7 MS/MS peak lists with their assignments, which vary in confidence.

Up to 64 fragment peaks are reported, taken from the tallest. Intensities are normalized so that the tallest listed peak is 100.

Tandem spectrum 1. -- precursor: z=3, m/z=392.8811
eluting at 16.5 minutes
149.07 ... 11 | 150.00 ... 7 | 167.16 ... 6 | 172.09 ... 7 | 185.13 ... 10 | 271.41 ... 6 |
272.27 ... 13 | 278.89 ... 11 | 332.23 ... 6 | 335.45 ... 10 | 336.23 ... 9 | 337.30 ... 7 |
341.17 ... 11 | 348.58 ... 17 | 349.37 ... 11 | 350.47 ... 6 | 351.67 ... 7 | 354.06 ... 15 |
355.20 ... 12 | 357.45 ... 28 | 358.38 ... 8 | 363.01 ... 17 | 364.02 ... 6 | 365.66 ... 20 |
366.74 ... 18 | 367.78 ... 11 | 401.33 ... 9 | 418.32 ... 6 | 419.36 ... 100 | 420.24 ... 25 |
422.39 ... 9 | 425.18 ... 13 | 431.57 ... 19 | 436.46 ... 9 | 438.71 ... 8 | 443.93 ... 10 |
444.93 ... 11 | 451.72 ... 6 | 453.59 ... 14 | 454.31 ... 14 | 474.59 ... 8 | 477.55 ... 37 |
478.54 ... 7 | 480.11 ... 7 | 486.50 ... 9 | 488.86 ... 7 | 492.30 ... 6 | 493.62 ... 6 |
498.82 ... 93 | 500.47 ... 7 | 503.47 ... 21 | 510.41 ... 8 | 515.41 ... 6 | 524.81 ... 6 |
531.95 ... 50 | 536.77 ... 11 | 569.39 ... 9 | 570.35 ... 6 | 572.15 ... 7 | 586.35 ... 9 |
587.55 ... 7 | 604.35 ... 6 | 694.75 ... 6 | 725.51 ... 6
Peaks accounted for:
y1 185.13
y2 272.27
y3 419.36
y4++ 278.89
y8++ 503.47
y9++ 531.95
b2 172.09
y1-H2O 167.16
b8++ or y7++ 453.59
y3 isotope 420.24
Sequence: NGVR(+10)PSHFSR(+10)
Certainty: firm, 99%
Calculated mass: 1175.6063 Da
Precursor mass error: +12.9 ppm
Cleavages seen: 6 of 9
Source protein: Small ribosomal subunit protein eS19 (Rps19, Q9CZX8)
Order not fixed by the main ion series: V3-S6

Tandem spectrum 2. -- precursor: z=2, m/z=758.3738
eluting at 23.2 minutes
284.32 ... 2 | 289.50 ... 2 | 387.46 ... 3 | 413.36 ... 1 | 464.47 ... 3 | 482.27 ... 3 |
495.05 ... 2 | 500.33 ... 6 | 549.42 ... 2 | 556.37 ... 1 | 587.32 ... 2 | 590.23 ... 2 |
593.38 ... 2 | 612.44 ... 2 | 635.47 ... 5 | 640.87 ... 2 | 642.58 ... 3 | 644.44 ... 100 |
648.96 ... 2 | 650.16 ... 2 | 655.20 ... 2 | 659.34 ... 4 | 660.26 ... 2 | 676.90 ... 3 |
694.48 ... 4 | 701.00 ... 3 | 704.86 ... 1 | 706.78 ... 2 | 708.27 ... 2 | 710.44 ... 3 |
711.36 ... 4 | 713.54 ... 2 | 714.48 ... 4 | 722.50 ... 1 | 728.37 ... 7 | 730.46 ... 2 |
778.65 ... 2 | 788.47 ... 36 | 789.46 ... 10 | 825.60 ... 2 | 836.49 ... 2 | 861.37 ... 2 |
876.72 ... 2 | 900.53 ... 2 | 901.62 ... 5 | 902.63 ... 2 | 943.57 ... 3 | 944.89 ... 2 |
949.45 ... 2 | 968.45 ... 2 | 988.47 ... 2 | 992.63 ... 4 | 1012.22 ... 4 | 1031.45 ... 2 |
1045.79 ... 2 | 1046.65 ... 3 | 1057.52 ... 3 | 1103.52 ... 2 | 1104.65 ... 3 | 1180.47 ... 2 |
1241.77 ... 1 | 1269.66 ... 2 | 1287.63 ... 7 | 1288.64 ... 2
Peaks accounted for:
y6 788.47
y7 901.62
y8 988.47
y11 1287.63
y11++ 644.44
b7 728.37
y2-H2O 284.32
b7-H2O 710.44
a5 500.33
y6 isotope 789.46
y7 isotope 902.63
y11 isotope 1288.64
Sequence: VEPSDSLPTC(cam)QFK(+8)
Certainty: firm, 99%
Calculated mass: 1514.7166 Da
Precursor mass error: +10.8 ppm
Cleavages seen: 4 of 12
Source protein: Methylcytosine dioxygenase TET1 (Tet1, Q3URK3)
Order not fixed by the main ion series: V1-E2, P3-D5, P8-K13

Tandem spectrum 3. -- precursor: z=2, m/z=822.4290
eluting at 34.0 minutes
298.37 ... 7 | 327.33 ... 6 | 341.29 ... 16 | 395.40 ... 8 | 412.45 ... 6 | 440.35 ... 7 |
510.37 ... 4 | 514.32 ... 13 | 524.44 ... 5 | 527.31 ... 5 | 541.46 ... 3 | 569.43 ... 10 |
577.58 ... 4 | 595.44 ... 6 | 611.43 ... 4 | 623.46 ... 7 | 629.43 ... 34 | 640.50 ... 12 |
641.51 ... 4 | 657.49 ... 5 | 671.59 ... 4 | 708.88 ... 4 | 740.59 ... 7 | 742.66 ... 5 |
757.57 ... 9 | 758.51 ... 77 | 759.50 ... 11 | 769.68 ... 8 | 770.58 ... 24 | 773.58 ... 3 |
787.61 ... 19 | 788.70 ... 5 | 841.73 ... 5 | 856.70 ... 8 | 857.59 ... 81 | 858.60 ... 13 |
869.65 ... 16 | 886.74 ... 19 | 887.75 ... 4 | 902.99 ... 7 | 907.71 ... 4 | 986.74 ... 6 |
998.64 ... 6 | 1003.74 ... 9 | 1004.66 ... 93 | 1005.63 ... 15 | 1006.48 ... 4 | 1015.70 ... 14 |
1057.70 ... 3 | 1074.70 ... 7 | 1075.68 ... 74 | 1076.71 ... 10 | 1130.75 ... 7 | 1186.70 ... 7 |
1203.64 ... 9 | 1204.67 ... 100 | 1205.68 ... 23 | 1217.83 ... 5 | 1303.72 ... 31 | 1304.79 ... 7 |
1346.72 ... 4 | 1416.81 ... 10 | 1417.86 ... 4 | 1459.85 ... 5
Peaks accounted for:
y2 298.37
y4 514.32
y5 629.43
y6 758.51
y7 857.59
y8 1004.66
y9 1075.68
y10 1204.67
y11 1303.72
y12 1416.81
b3 341.29
b4 440.35
b5 569.43
b6 640.50
b7 787.61
b8 886.74
b9 1015.70
b10 1130.75
b11 1217.83
b12 1346.72
b13 1459.85
y5-H2O 611.43
y8-H2O 986.74
y9-H2O 1057.70
y10-H2O 1186.70
b6-NH3 623.46
b7-H2O 769.68
b7-NH3 770.58
b8-NH3 869.65
b9-NH3 998.64
a4 412.45
a5 541.46
b6 isotope 641.51
y6 isotope 759.50
b7 isotope 788.70
y7 isotope 858.60
b8 isotope 887.75
y8 isotope 1005.63
y9 isotope 1076.71
y10 isotope 1205.68
y11 isotope 1304.79
y12 isotope 1417.86
Sequence: LNLVEAFVEDSELR(+10)
Certainty: firm, 99%
Calculated mass: 1642.8442 Da
Precursor mass error: -0.4 ppm
Cleavages seen: 12 of 13
Source protein: DNA mismatch repair protein Msh2 (Msh2, P43247)
Order not fixed by the main ion series: L1-N2

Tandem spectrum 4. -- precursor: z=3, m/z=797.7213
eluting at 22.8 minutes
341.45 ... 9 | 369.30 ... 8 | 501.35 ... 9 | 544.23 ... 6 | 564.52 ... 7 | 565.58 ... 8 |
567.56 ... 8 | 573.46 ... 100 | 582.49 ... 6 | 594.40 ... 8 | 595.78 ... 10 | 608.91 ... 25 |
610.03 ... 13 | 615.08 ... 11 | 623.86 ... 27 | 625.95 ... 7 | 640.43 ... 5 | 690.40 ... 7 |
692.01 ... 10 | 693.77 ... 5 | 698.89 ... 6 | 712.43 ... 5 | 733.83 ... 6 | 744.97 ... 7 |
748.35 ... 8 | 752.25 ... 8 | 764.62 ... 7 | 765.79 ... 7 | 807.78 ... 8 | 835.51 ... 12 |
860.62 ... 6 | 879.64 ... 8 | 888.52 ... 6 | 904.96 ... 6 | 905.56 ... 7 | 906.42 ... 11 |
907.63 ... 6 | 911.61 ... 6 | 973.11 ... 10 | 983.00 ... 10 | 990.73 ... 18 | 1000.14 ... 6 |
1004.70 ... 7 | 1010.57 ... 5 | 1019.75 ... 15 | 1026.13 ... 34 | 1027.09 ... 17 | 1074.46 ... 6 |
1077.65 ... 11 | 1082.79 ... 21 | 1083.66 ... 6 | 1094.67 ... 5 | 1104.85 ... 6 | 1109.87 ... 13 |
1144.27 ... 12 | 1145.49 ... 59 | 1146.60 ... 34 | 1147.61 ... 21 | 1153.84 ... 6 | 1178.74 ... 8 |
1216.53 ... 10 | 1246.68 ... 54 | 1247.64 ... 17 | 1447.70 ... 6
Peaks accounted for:
y8 888.52
y10 1145.49
y10++ 573.46
y11 1216.53
y11++ 608.91
y16++ 905.56
y18++ 990.73
y19++ 1026.13
y20++ 1082.79
b3 341.45
b6 582.49
b12 1246.68
b12++ 623.86
b19++ 1004.70
b12-H2O++ 615.08
y10 isotope 1146.60
b12 isotope 1247.64
Sequence: NLIAGLK(+8)EQEAAPC(cam)DC(cam)DGGTQK(+8)
Certainty: good, 90%
Calculated mass: 2390.1177 Da
Precursor mass error: +10.2 ppm
Cleavages seen: 8 of 21
Source protein: Methylcytosine dioxygenase TET1 (Tet1, Q3URK3)
Order not fixed by the main ion series: N1-L2, G5-L6, K7-A11, P13-C14, D15-G19, T20-K22

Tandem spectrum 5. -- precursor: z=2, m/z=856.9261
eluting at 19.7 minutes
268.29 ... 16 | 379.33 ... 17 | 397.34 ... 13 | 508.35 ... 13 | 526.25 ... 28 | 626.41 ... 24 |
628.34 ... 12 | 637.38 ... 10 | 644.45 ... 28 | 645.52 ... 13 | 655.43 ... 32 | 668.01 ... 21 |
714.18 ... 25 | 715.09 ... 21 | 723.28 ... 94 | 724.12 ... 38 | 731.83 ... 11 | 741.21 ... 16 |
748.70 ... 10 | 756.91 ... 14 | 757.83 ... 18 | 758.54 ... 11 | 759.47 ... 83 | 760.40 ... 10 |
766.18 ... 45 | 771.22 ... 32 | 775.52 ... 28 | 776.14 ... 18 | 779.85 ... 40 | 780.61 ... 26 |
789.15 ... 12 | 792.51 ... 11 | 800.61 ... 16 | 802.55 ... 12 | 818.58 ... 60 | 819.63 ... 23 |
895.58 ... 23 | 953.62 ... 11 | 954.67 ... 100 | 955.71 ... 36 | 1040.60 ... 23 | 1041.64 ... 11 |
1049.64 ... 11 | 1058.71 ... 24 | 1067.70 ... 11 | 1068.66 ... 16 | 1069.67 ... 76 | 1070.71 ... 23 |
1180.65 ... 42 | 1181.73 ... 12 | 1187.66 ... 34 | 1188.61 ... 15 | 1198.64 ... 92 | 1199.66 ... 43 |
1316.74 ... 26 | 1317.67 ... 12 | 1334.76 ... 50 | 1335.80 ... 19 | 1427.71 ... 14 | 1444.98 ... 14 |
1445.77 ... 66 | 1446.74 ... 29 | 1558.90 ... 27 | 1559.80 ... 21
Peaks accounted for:
y2 268.29
y3 397.34
y5 655.43
y6 818.58
y7 954.67
y8 1069.67
y9 1198.64
y10 1334.76
y10++ 668.01
y12++ 775.52
b3 379.33
b5 644.45
b6 759.47
b7 895.58
b8 1058.71
b9 1187.66
b10 1316.74
b11 1445.77
b12 1558.90
y4-H2O 508.35
y5-H2O 637.38
b5-H2O 626.41
b8-H2O 1040.60
b11-H2O 1427.71
b5 isotope 645.52
b6 isotope 760.40
y6 isotope 819.63
y7 isotope 955.71
y8 isotope 1070.71
b9 isotope 1188.61
y9 isotope 1199.66
b10 isotope 1317.67
y10 isotope 1335.80
b11 isotope 1446.74
b12 isotope 1559.80
Sequence: YSQK(+8)EDK(+8)YEEEIK(+8)
Certainty: firm, 99%
Calculated mass: 1711.8367 Da
Precursor mass error: +0.6 ppm
Cleavages seen: 11 of 12
Order not fixed by the main ion series: S2-Q3

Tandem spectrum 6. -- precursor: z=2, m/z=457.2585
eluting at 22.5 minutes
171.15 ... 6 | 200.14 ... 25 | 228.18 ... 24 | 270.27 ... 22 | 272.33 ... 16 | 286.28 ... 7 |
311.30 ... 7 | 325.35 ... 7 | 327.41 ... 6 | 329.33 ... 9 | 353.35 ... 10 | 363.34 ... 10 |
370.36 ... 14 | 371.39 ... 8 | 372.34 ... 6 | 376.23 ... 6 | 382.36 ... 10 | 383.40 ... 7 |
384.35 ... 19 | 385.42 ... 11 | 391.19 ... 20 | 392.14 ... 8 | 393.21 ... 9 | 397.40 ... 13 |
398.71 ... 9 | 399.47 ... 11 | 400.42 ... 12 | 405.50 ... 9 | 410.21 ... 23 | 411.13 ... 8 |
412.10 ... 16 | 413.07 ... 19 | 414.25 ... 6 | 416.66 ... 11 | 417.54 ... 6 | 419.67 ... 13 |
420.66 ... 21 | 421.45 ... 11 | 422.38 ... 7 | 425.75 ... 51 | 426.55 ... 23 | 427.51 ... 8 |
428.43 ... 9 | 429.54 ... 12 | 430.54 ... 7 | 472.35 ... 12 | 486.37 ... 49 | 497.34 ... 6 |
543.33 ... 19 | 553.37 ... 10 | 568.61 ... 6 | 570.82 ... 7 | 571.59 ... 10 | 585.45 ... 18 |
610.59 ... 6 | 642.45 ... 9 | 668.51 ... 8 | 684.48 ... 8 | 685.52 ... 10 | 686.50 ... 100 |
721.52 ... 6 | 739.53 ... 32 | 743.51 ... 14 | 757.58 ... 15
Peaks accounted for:
y2 272.33
y4 486.37
y6 686.50
y7 743.51
b1 171.15
b2 228.18
b4 428.43
b6 642.45
b7 739.53
y6-H2O 668.51
b4-H2O 410.21
b7-H2O 721.52
a2 200.14
b4-H2O isotope 411.13
Sequence: (cam)-LGAETLPR
Certainty: tentative, 45%
Other candidates: LGAE(cam)TLPR [speculative, 10%]
These differ only in where the modification sits.

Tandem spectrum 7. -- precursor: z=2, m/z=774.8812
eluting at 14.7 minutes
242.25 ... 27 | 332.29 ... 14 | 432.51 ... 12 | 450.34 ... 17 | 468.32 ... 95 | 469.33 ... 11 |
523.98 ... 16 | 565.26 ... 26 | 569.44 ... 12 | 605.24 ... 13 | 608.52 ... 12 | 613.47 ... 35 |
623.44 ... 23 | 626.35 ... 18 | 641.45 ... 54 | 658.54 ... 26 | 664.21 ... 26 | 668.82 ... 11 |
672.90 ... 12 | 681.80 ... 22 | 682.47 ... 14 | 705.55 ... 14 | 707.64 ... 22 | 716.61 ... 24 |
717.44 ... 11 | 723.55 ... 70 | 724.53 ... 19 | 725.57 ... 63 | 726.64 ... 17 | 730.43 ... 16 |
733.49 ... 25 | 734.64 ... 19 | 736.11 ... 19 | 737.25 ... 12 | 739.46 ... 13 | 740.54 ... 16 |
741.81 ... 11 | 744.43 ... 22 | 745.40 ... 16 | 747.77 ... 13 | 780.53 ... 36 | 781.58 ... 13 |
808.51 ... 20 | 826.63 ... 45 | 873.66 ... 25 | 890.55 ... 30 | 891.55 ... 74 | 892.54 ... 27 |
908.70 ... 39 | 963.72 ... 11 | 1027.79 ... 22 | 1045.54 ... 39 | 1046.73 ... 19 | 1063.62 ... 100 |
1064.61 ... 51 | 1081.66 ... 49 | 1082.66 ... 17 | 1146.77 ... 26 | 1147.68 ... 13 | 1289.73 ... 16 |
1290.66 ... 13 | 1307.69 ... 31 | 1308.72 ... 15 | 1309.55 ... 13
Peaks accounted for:
y2 242.25
y4 468.32
y5 569.44
y6 626.35
y7 723.55
y8 780.53
y9 908.70
y10 1045.54
y11 1146.77
y14++ 725.57
b6 641.45
b8 826.63
b11 1081.66
b13 1307.69
y4-H2O 450.34
y6-H2O 608.52
y7-H2O 705.55
b6-H2O 623.44
b8-H2O 808.51
b11-H2O 1063.62
b13-H2O 1289.73
a6 613.47
y4 isotope 469.33
y7 isotope 724.53
y8 isotope 781.58
y10 isotope 1046.73
b11-H2O isotope 1064.61
b11 isotope 1082.66
y11 isotope 1147.68
b13 isotope 1308.72
Sequence: VSSETHQGPGTPESK(+8)
Certainty: firm, 99%
Calculated mass: 1547.7307 Da
Precursor mass error: +11.1 ppm
Cleavages seen: 10 of 14
Source protein: Nuclear mitotic apparatus protein 1 (Numa1, E9Q7G0)
Order not fixed by the main ion series: S2-E4, P12-E13, S14-K15

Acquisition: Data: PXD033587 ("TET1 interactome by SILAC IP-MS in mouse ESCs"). The sample analysed here came from Mus musculus. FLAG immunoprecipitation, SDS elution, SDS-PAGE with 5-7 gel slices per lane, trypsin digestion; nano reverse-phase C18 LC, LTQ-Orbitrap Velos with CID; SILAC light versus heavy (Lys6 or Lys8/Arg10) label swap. Sample conditions: material: embryonic stem cells; silac mix: empty vector IP (light) vs Tet1 FLAG IP (heavy). Peptides were produced with trypsin as the protease. The fragmentation method was CID, and the measurements were made on LTQ Orbitrap Velos. Fragment tolerance: 0.5 m/z.